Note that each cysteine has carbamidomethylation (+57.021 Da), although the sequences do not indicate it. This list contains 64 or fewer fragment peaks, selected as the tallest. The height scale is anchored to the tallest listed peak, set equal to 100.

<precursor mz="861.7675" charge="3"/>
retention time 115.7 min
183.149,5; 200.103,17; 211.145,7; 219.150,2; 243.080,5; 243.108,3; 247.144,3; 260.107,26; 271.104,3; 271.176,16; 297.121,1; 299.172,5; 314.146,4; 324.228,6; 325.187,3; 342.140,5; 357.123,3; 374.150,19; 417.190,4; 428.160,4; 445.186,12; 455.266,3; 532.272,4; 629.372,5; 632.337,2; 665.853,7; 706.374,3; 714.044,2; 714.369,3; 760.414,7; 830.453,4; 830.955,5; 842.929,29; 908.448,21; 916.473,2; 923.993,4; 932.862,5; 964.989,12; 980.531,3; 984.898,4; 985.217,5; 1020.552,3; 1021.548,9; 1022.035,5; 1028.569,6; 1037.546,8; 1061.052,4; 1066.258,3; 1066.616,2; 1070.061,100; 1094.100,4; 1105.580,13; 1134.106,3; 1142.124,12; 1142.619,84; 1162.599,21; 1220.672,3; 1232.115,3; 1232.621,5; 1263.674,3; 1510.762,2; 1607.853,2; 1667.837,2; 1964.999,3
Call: MQNAPLLMPAADTLAELRDEIDR
Certainty: 90%
Close rivals: none
Elemental formula: C109H183N31O37S2 | Calculated monoisotopic mass: 2582.2833 Da | Error: -1.0 ppm | Matched intensity: 53% | Bonds covered: 8 of 22 | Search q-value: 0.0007 | Order taken from the database: M1-Q2, P5-L6, P9-D12, T13-D19, E20-R23
Fragment assignments:
183.149: int PL-CO
211.145: int PL
243.080: b(2)-NH3
243.108: int QN
260.107: b(2)
314.146: int QNA
324.228: int PLL
357.123: b(3)-NH3
374.150: b(3)
417.190: a(4)
428.160: b(4)-NH3
445.186: b(4)
455.266: int PLLM
532.272: y(4)
665.853: y(11)(2+)
842.929: y(15)(2+)
908.448: y(16)(2+)
964.989: y(17)(2+)
1061.052: y(19)-H2O(2+)
1070.061: y(19)(2+)
1105.580: y(20)(2+)
1162.599: y(21)(2+)
Probable second peptide in the scan: AAGVPINLADRPALSDFIMGAIVNR, charge 3, m/z 861.14; its peaks: b(3) 200.103, b(4) 299.172, y(6) 629.372, y(7) 760.414

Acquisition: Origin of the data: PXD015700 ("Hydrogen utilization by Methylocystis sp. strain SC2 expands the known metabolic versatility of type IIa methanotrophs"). Material from Methylocystis hydrogenophila was analysed. The study tests whether the type IIa methanotroph Methylocystis sp. strain SC2 can use hydrogen together with methane to raise biomass and protein yield. Cultures were grown at different CH4/O2 ratios with or without added H2, and their proteomes were compared by label-free proteomics. Sample details: strain: SC2; material: cells. The digesting enzyme was trypsin. Data were collected on Q Exactive.